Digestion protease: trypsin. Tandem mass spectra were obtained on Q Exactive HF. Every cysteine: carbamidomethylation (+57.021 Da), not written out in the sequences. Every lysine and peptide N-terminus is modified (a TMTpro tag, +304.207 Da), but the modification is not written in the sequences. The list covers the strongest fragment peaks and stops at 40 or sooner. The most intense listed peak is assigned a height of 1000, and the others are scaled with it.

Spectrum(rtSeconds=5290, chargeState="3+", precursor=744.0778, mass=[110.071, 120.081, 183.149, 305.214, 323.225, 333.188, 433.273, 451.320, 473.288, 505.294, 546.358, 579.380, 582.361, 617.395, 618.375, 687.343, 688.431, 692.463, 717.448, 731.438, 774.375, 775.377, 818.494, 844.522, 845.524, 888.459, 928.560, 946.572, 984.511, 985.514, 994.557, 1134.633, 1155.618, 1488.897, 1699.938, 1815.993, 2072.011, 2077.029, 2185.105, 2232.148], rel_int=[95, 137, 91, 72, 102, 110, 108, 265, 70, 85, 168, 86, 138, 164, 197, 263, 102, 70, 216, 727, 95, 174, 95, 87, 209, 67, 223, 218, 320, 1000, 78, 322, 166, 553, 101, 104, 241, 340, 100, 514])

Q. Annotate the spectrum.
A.
- 731.438: b4
- 984.511: y10
- 687.343: y7
- 546.358: b2
- 617.395: b3
- 333.188: y3
- 433.273: b1
- 774.375: y8
- 844.522: b5
- 305.214: intact tag

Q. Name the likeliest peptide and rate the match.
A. QLANITMGLPLSPAADSAR
Confidence: secure, 99%
Probably co-isolated: EAIVTSEELGQDLEHVEVLQK (4+, m/z 744.41): y1 451.320, b2 505.294, y2 579.380, b3 618.375, y3 692.463, b4 717.448, b5 818.494